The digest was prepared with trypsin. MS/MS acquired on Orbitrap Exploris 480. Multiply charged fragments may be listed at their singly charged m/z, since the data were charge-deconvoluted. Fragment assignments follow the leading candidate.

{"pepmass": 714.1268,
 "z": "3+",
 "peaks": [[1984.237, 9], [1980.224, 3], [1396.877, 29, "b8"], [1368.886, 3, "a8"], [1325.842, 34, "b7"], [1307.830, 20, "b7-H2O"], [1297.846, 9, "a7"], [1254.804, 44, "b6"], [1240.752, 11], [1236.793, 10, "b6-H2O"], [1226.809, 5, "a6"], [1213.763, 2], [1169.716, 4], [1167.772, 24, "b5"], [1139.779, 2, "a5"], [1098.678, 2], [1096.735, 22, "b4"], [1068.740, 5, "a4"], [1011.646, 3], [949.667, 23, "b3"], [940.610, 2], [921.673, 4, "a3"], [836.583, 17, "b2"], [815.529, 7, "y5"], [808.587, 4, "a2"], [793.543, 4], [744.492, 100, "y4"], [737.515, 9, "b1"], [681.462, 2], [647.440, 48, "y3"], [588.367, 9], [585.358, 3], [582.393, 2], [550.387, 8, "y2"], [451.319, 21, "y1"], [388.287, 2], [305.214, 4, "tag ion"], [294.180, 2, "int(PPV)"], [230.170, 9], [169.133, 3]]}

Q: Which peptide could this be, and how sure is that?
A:
1. (tmtpro)-K(tmtpro)VIFASAAPPVK(tmtpro) (prob. 99%)

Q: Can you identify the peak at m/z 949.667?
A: At m/z 949.667: b3, corresponding to the first 3 residues (KVI), charge 1+.

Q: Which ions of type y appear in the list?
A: y1, y2, y3, y4 and y5.

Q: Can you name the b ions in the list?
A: b1, b2, b3, b4, b5, b6, b7 and b8.

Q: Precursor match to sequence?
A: With a calculated m/z of 714.1273, the error comes to -0.7 ppm.